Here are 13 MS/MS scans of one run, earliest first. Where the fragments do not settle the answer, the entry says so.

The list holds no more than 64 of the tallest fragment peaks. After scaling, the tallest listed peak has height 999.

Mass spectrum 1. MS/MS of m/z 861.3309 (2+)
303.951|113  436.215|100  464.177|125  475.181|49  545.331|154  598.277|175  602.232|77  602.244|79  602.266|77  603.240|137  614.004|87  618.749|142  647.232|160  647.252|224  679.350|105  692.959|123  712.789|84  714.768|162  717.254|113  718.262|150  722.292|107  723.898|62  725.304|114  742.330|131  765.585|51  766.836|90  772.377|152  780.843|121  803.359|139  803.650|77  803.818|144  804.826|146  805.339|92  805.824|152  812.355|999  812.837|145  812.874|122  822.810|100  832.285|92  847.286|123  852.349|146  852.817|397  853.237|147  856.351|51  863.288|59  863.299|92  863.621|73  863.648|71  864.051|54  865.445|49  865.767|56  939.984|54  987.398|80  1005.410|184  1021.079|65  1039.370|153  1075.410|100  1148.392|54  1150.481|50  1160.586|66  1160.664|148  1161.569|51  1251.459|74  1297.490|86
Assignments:
  602.232 y4
  717.254 y5 +D
  832.285 y6 +D
  1075.410 y8 +SR
  722.292 y12++
  803.818 y13++ +Y
  647.232 b6
  1005.410 b9 +SRD
  987.398 b9-H2O
  812.355 precursor-H3PO4++
  852.817 precursor-NH3++
Candidates, best first:
1. DYGHSSSRDDY[Phospho]PSR (prob. 0.85)
Formula: C67H97N22O30P
Mass error: -0.4 ppm

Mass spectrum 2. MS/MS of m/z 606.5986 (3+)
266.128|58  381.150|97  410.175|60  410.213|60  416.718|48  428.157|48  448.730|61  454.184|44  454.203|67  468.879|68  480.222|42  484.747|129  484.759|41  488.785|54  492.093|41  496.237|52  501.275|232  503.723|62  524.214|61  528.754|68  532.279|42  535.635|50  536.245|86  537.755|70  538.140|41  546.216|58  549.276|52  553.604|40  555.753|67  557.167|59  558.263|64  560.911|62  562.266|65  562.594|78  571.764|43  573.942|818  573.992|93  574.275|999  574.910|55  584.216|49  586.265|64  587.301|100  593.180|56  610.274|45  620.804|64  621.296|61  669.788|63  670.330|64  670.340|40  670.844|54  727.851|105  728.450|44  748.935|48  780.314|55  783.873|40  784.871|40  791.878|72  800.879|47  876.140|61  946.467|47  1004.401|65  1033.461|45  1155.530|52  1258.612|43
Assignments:
  501.275 y4
  946.467 y8
  537.755 y9++ +Q
  669.788 y11++ +PS[Phospho]
  560.911 y14+++ +QDV
  266.128 b2 +HQ
  381.150 b3 +D
  480.222 b4 +V
  528.754 y9-H2O++
  620.804 y11-H3PO4++
  670.330 y12-H3PO4++
  727.851 y13-H3PO4++
  791.878 y14-H3PO4++
  428.157 b7-NH3++
  1004.401 b9-H3PO4
  546.216 b10-H3PO4++
  610.274 b11-H3PO4++
  573.942 precursor-H3PO4+++
  574.275 precursor-H3PO4+++ M+1
Candidates, best first:
1. HQDVPS[Phospho]QDDSKPTQR (prob. 0.70)
2. HQDVPSQDDS[Phospho]KPTQR (prob. 0.30)
The fragments leave the site open.

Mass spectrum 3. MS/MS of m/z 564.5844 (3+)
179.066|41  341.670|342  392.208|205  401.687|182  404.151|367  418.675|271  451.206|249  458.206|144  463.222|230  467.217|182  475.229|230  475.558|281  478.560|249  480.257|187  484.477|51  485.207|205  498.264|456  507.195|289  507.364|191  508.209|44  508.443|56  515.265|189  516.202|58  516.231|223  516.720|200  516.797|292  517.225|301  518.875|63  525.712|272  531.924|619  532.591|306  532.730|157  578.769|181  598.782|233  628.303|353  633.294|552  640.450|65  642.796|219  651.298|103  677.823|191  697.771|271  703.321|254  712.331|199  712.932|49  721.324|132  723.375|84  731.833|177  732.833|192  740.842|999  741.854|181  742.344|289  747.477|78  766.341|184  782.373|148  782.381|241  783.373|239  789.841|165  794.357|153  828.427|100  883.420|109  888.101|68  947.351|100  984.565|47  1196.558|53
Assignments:
  628.303 y5
  828.427 y7 +SI
  1196.558 y11
  598.782 y11++
  789.841 y15++
  404.151 b8++
  532.730 b11++ +GSI
  723.375 y6-H2O
  633.294 y12-H3PO4++
  712.331 y14-H3PO4++
  740.842 y15-H3PO4++
  766.341 b9-H3PO4
  531.924 precursor-H3PO4+++
Candidates, best first:
1. LGSAS[Phospho]SSHGSIQESHK (prob. 0.55)
2. LGS[Phospho]ASSSHGSIQESHK (prob. 0.25)
The fragments leave the site open.

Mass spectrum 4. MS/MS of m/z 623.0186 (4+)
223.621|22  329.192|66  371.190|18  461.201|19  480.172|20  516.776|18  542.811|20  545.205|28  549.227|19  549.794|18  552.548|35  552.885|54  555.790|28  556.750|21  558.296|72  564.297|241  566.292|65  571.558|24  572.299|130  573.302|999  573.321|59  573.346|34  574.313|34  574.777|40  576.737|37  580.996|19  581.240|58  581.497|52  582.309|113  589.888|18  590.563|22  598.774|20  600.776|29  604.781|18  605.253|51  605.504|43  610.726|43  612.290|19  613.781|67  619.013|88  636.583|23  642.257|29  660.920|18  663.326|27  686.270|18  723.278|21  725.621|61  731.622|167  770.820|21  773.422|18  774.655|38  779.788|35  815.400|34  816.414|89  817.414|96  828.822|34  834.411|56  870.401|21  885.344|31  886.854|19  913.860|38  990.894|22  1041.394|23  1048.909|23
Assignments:
  545.205 y9++
  610.726 y10++ +M
  779.788 y14++
  552.548 y15+++ +P
  571.558 y16+++ +G
  885.344 y17++ +G
  590.563 y17+++
  913.860 y18++ +G
  990.894 y20++ +GP
  660.920 y20+++
  731.622 y22+++ +PD
  580.996 y23++++ +K
  605.253 y24++++ +P
  566.292 b6
  834.411 b10
  816.414 b10-H2O
  552.885 y15+++ M+1
  605.504 y24++++ M+1
Candidates, best first:
1. APKPDGPGGGPGGSHMGGNY[Phospho]GDDRR (prob. 0.90)
Formula: C98H150N35O38PS
Mass error: +4.6 ppm

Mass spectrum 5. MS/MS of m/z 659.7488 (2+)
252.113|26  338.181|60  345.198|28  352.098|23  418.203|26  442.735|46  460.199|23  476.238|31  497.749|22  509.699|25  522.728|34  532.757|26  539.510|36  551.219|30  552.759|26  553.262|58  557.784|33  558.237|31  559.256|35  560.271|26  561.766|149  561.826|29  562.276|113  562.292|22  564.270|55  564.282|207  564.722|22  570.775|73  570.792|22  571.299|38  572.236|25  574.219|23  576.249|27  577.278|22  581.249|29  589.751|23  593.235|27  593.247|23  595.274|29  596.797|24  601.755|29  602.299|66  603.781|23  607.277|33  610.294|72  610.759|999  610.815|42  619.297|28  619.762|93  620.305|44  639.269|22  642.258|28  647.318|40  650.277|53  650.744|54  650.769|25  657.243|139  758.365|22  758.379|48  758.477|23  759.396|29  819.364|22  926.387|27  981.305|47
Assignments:
  338.181 y2 +YR
  564.282 y4 +PE
  576.249 y8++
  981.305 b7
  647.318 y5-H3PO4
  657.243 b5-H3PO4
  610.759 precursor-H3PO4++
  650.744 precursor-H2O++
Candidates, best first:
1. S[Phospho]RSYT[Phospho]PEYR (prob. 0.60)
2. SRSY[Phospho]T[Phospho]PEYR (prob. 0.15)
3. S[Phospho]RSY[Phospho]TPEYR (prob. 0.10)
4. SRS[Phospho]YT[Phospho]PEYR (prob. 0.05)
The fragments leave the site open.

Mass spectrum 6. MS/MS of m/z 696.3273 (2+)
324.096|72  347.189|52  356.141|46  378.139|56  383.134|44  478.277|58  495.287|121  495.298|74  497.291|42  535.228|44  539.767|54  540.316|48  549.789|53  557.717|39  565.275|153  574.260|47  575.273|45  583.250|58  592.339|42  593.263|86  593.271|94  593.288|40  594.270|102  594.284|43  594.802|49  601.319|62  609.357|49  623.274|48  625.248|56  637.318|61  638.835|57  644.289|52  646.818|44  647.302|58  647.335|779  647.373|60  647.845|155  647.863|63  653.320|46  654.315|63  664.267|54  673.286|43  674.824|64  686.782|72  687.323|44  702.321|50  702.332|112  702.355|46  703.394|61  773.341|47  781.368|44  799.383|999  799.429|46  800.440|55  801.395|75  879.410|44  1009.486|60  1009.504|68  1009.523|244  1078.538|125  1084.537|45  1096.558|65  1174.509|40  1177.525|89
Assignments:
  347.189 y3 +EAK
  702.332 y6 +PEE
  799.383 y7 +P
  1009.523 y9 +PL
  383.134 b3 +SKS[Phospho]
  593.271 b5 +PL
  1174.509 b10
  623.274 b11++ +A
  781.368 y7-H2O
  1078.538 y10-H3PO4
  495.298 b5-H3PO4
  565.275 a5
  647.335 precursor-H3PO4++
  687.323 precursor-H2O++
Candidates, best first:
1. SKS[Phospho]PLPPEEEAK (prob. 0.70)
2. S[Phospho]KSPLPPEEEAK (prob. 0.25)
The fragments leave the site open.

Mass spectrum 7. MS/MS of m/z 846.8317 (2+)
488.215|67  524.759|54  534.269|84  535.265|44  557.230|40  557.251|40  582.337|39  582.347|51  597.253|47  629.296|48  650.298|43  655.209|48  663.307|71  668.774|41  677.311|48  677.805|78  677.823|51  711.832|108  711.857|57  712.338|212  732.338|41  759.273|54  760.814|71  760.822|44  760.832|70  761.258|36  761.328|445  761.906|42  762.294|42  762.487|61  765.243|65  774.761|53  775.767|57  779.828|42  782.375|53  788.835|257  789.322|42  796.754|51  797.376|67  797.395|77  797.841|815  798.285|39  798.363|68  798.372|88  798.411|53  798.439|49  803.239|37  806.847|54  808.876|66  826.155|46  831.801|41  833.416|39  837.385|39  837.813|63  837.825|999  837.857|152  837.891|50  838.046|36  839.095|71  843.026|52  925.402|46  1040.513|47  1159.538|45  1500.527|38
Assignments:
  534.269 y4
  663.307 y5 +E
  837.385 y7 +SS
  488.215 b4
  655.209 b5 +S[Phospho]
  732.338 y6-H2O
  557.230 b5-H3PO4
  1500.527 b14-H2O
  797.841 precursor-H3PO4++
  837.825 precursor-H2O++
Candidates, best first:
1. ERSDS[Phospho]GGSSSEPFDR (prob. 0.55)
2. ERS[Phospho]DSGGSSSEPFDR (prob. 0.10)
3. ERSDSGGSSS[Phospho]EPFDR (prob. 0.10)
4. ERSDSGGS[Phospho]SSEPFDR (prob. 0.05)
The fragments leave the site open.

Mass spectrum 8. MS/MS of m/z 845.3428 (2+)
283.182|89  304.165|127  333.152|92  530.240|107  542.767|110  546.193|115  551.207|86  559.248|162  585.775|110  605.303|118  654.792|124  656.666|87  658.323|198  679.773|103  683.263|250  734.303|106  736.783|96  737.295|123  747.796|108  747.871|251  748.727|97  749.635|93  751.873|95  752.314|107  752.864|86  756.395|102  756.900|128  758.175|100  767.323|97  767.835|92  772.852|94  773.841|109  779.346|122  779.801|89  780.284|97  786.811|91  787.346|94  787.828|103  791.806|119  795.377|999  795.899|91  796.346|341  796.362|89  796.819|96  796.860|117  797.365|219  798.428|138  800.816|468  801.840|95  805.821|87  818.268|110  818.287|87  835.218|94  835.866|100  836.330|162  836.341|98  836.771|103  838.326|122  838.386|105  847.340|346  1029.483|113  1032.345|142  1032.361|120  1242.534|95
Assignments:
  737.295 y7
  1032.345 y9 +T[Phospho]N
  559.248 b5
  658.323 b6 +V
  800.816 b14++
  1029.483 b10-H3PO4
  791.806 b14-H2O++
  796.346 precursor-H3PO4++
  836.330 precursor-H2O++
Candidates, best first:
1. KPDSMVT[Phospho]NSSTENEA (prob. 0.45)
2. KPDSMVTNS[Phospho]STENEA (prob. 0.30)
3. KPDSMVTNSS[Phospho]TENEA (prob. 0.10)
The fragments leave the site open.

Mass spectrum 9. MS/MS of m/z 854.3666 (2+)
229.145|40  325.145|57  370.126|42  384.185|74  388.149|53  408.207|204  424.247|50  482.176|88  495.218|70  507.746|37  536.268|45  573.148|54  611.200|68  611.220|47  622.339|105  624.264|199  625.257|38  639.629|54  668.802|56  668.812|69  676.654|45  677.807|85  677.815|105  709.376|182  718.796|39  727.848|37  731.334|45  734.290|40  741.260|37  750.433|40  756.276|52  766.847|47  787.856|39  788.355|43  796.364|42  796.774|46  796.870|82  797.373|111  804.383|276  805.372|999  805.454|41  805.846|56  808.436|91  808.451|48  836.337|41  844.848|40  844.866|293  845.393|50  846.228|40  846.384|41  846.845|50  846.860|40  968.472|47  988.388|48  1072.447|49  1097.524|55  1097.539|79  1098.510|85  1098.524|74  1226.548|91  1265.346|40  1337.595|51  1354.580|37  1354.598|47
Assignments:
  408.207 y4
  622.339 y6 +TI
  709.376 y7 +S
  808.436 y8 +V
  968.472 y9 +C[Carbamidomethyl]
  1097.524 y10 +E
  1226.548 y11 +E
  1354.598 y12 +Q
  677.815 y12++
  611.200 b5
  1337.595 y12-NH3
  668.802 y12-H2O++
  384.185 b4-H3PO4
  988.388 b9-H3PO4
  805.372 precursor-H3PO4++
  1098.524 y10 M+1
Candidates, best first:
1. S[Phospho]SVQEEC[Carbamidomethyl]VSTISSSK (prob. 0.75)
2. SS[Phospho]VQEEC[Carbamidomethyl]VSTISSSK (prob. 0.20)
The fragments leave the site open.

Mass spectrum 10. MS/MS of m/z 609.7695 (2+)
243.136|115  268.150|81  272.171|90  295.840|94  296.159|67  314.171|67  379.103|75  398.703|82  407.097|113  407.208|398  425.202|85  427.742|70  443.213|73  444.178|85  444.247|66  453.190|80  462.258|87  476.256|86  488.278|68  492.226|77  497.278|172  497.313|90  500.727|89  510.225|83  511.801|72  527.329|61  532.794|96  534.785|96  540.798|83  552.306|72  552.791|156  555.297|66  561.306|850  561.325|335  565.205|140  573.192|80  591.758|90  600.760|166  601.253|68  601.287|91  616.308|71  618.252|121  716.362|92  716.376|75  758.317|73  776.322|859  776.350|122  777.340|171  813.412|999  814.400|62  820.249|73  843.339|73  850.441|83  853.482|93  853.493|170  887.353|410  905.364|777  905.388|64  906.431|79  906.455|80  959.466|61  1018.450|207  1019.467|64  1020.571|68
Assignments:
  618.252 y4
  776.322 y6 +GT
  905.364 y7 +E
  453.190 y7++
  1018.450 y8 +I
  314.171 b3 +EAI
  443.213 b4 +E
  601.287 b6 +GT
  758.317 y6-H2O
  887.353 y7-H2O
  444.178 y7-H2O++
  500.727 y8-H2O++
  296.159 b3-H2O
  425.202 b4-H2O
  600.760 precursor-H2O++
  601.253 precursor-NH3++
  573.192 internal TY[Phospho]ID
Candidates, best first:
1. EAIEGTY[Phospho]IDK (prob. 0.90)
Formula: C50H80N11O22P
Mass error: +2.3 ppm

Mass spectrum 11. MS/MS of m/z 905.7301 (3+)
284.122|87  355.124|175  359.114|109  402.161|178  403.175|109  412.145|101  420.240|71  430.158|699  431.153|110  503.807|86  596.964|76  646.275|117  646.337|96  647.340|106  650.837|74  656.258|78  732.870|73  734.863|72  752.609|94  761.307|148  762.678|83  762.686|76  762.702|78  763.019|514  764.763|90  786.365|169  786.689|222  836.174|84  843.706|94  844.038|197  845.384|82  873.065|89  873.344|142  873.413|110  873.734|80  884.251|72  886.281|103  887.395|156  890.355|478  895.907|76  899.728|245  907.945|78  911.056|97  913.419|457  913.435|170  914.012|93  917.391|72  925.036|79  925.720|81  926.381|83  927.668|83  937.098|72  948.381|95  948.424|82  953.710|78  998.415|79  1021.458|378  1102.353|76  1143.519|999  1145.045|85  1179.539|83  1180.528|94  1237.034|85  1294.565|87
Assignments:
  420.240 y4
  646.337 y6 +PE
  913.419 y17++
  1021.458 y19++ +SE
  1143.519 y21++ +PF
  843.706 y24+++ +GDA
  359.114 b4
  430.158 b5 +A
  761.307 b8 +PFS
  890.355 b9 +E
  412.145 b5-H2O
  656.258 b7-H2O
  402.161 a5
  873.065 precursor-H3PO4+++
  899.728 precursor-H2O+++
  284.122 internal DAP
  844.038 y24+++ M+1
Candidates, best first:
1. GEGDAPFSEPGTTSTQRPSS[Phospho]PETATK (prob. 0.60)
2. GEGDAPFSEPGTTSTQRPS[Phospho]SPETATK (prob. 0.15)
3. GEGDAPFSEPGTTS[Phospho]TQRPSSPETATK (prob. 0.05)
The fragments leave the site open.

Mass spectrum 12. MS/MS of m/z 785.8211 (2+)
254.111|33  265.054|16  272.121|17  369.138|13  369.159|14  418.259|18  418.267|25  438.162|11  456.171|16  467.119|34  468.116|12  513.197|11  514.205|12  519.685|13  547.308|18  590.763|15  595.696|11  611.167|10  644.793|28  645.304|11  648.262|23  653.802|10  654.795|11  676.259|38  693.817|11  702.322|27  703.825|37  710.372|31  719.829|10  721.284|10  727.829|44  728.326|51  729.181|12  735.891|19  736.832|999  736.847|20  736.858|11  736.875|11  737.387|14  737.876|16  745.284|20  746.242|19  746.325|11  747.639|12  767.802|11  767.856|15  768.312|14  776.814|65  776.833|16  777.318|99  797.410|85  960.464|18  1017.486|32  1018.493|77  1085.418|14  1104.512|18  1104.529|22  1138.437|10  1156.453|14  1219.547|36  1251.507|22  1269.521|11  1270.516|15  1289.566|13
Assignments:
  418.267 y4
  547.308 y5 +E
  710.372 y6 +Y
  797.410 y7 +S
  960.464 y8 +Y
  1017.486 y9 +G
  1104.529 y10 +S
  1219.547 y11 +D
  653.802 y12++ +S
  702.322 y13++ +P
  265.054 b2 +S[Phospho]P
  467.119 b4 +SD
  611.167 b6 +SG
  1289.566 y12-NH3
  644.793 y12-H2O++
  693.817 y13-NH3++
  254.111 b3-H3PO4
  369.138 b4-H3PO4
  456.171 b5-H3PO4
  513.197 b6-H3PO4
  676.259 b7-H3PO4
  1156.453 b11-H3PO4
  1269.521 b12-H3PO4
  736.832 precursor-H3PO4++
  776.814 precursor-H2O++
  777.318 precursor-NH3++
  1270.516 b12-H3PO4 M+1
Candidates, best first:
1. S[Phospho]PSDSGYSYETIGK (prob. 0.98)
Formula: C64H96N15O29P
Mass error: +2.6 ppm

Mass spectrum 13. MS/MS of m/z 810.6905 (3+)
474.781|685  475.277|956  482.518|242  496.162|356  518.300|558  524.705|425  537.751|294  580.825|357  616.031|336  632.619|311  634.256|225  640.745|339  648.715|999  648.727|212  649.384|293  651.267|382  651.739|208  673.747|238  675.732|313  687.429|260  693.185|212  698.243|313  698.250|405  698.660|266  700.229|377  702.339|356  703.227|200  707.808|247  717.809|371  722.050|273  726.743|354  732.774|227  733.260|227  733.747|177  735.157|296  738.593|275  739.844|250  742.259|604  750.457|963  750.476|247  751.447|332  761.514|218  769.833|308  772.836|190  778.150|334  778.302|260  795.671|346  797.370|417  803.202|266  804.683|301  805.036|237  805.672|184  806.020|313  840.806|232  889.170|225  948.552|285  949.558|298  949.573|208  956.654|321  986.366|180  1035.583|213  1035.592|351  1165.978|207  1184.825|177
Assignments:
  750.457 y7
  948.552 y9 +PT
  474.781 y9++
  1035.583 y10 +S
  518.300 y10++
  648.715 b11++
  698.243 b12++ +V
  840.806 b15++ +SPT
  986.366 b18-NH3++
  804.683 precursor-H2O+++
  949.558 y9 M+1
Candidates, best first:
1. SNSQS[Phospho]DSHDEEVSPTPPNPVVK (prob. 0.20)
2. S[Phospho]NSQSDSHDEEVSPTPPNPVVK (prob. 0.15)
3. SNS[Phospho]QSDSHDEEVSPTPPNPVVK (prob. 0.10)
4. SNSQSDS[Phospho]HDEEVSPTPPNPVVK (prob. 0.10)
The fragments leave the site open.

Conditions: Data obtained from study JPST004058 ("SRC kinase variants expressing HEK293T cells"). Species: Homo sapiens. Sample details: strain: HEK293T; material: cell lysate; extract: TiO2 phosphopeptide enrichment. Enzyme used for proteolysis: trypsin.